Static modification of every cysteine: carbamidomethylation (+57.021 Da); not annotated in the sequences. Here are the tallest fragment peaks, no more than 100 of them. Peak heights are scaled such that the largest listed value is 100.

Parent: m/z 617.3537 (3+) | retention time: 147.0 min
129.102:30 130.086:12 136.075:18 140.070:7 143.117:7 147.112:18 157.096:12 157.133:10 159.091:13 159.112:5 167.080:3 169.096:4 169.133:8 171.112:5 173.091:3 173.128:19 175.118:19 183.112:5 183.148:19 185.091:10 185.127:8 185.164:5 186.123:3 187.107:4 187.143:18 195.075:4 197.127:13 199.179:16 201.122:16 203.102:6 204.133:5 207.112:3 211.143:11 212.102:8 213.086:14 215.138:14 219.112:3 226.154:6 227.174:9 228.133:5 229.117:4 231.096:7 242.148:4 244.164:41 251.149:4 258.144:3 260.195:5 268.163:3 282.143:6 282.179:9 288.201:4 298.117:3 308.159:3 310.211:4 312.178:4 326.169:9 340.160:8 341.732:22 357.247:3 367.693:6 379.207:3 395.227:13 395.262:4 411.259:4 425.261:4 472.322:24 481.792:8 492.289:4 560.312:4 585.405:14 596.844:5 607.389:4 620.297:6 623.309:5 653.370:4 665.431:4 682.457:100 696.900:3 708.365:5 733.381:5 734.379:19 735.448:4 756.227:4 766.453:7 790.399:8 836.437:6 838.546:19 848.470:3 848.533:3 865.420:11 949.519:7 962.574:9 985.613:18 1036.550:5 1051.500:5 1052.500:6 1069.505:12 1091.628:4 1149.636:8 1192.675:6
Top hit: SPPLPNQMFGVPLALLR - 90%
Mods: none
Monoisotopic mass: 1849.0284 Da
Precursor mass error: +5.9 ppm
Intensity explained: 37%
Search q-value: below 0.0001
Organism: Sparus aurata
Residues whose order the peaks leave open: S1-P2, P5-Q7, A14-L15
Ions assigned: y1+ at 175.118 | y2+ at 288.201 | y4+ at 472.322 | y5+ at 585.405 | y6+ at 682.457 | y6++ at 341.732 | y8+ at 838.546 | y9+ at 985.613 | b2+ at 185.091 | b3+ at 282.143 | b4+ at 395.227 | b7+ at 734.379 | b8+ at 865.420 | b10+ at 1069.505 | y6-NH3+ at 665.431 | b2-H2O+ at 167.080 | b10-H2O+ at 1051.500 | a2+ at 157.096 | PLA internal at 282.179 | VPL internal at 310.211 | PNQ internal at 340.160 | PLAL internal at 395.262 | b10-H2O+ isotope at 1052.500

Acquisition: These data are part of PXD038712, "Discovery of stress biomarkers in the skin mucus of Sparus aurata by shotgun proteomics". Organism of origin: Sparus aurata. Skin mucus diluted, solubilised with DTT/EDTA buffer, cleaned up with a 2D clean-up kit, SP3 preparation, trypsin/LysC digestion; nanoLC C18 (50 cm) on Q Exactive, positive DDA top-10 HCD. Recorded for this sample: material: skin mucus; treatment: hypoxia. Proteolytic enzyme: trypsin. Spectra from Q Exactive.